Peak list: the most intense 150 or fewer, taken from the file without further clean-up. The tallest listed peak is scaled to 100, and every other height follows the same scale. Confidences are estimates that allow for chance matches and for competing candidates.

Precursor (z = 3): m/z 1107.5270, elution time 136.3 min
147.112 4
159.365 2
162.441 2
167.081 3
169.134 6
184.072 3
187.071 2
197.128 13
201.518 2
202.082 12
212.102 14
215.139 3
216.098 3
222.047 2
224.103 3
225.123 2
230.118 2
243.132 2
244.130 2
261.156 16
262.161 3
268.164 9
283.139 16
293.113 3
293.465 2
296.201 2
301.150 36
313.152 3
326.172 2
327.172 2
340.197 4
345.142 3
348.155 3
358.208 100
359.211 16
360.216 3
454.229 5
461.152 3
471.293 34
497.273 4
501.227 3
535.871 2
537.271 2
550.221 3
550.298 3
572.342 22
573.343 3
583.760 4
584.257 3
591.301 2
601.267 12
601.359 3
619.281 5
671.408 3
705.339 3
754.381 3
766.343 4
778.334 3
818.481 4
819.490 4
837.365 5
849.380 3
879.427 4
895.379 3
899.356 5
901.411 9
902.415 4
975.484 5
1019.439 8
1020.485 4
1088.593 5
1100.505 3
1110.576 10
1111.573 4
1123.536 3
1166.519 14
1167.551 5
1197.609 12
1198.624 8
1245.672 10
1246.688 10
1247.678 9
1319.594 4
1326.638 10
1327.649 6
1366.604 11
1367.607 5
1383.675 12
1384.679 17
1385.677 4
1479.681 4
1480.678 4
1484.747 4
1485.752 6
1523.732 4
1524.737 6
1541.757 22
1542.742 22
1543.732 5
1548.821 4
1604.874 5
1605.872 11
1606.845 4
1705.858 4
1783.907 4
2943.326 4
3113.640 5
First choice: NSVPVAADM[Oxidation]PSSFFAELGTGESYEFVTLPNK
Assignment confidence: very high, 99%
Elemental formula: C149H222N34O50S
Error: -0.1 ppm
Protein: Uncharacterized protein (B9G79_07050, A0A1Z3N7B5)
Position in protein: 284-314
Neutral mass: 3319.559 Da
Residues the ladder does not order: N1-S2, P4-V5, A6-D8, P10-F13, F14-A15, E16-L17, Y23-E24
Fragment matches:
m/z 147.11: y1
m/z 261.16: y2
m/z 358.21: y3
m/z 471.29: y4
m/z 572.34: y5
m/z 671.41: y6
m/z 818.48: y7
m/z 1110.58: y9
m/z 1197.61: y10
m/z 1326.64: y11
m/z 1383.68: y12
m/z 1484.75: y13
m/z 1541.76: y14
m/z 1783.91: y16
m/z 202.08: b2
m/z 301.15: b3
m/z 497.27: b5
m/z 754.38: b8
m/z 901.41: b9
m/z 1319.59: b13
m/z 244.13: y2-NH3
m/z 340.20: y3-H2O
m/z 1523.73: y14-H2O
m/z 1524.74: y14-NH3
m/z 184.07: b2-H2O
m/z 283.14: b3-H2O
m/z 550.30: b6-H2O
m/z 169.13: VP-CO internal
m/z 187.07: AD internal
m/z 197.13: VP internal
m/z 212.10: PN internal
m/z 215.14: TL internal
m/z 216.10: GTG internal
m/z 225.12: EL-H2O internal
m/z 243.13: EL internal
m/z 268.16: PVA internal
m/z 293.11: YE internal
m/z 345.14: GTGE internal
m/z 348.16: FAE internal
m/z 454.23: PVAAD internal
m/z 601.27: PVAADM[Oxidation] internal
m/z 262.16: y2 13C
m/z 359.21: y3 13C
m/z 360.22: y3 13C2
m/z 573.34: y5 13C
m/z 819.49: y7 13C
m/z 902.42: b9 13C
m/z 1111.57: y9 13C
m/z 1327.65: y11 13C
m/z 1384.68: y12 13C
m/z 1385.68: y12 13C2
m/z 1485.75: y13 13C

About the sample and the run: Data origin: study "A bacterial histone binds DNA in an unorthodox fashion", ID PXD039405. The peptides result from digestion with trypsin. Fragmentation type: HCD.